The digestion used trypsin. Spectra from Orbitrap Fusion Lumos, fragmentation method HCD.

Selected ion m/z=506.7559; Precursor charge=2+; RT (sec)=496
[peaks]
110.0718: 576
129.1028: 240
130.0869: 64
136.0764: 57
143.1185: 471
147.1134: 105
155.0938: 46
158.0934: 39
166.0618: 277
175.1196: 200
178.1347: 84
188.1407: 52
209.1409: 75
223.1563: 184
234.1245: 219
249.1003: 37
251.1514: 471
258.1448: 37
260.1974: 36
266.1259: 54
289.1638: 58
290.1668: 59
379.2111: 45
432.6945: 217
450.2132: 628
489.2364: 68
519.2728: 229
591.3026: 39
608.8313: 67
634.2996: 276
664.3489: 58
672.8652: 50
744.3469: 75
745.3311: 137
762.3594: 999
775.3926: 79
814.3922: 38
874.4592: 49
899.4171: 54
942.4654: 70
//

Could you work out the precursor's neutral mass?
Evaluating 2 × (m/z − 1.00728) gives 1011.497 Da.

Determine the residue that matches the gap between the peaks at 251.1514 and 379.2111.
The difference is 128.0597, which corresponds to glutamine (Q), residue mass 128.0586.

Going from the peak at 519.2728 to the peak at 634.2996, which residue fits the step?
Delta = 115.0268; match: aspartate (D) (residue mass 115.0269).

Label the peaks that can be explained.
{"175.1196": "y1", "519.2728": "y4", "634.2996": "y5", "762.3594": "y6", "899.4171": "y7", "450.2132": "y7^2+", "251.1514": "b2", "379.2111": "b3", "158.0934": "y1-17", "744.3469": "y6-18", "745.3311": "y6-17", "223.1563": "a2", "266.1259": "int(HQ)", "110.0718": "immonium H"}

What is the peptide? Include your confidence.
- LHQDC[+57.0215]ALR: 0.99

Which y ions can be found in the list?
y1, y4, y5, y6 and y7.

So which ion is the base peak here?
That peak, m/z 762.3594, is y6: the last 6 residues (QDCALR), charge 1+.

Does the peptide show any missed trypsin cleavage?
No site was missed.

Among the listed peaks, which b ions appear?
b2 and b3.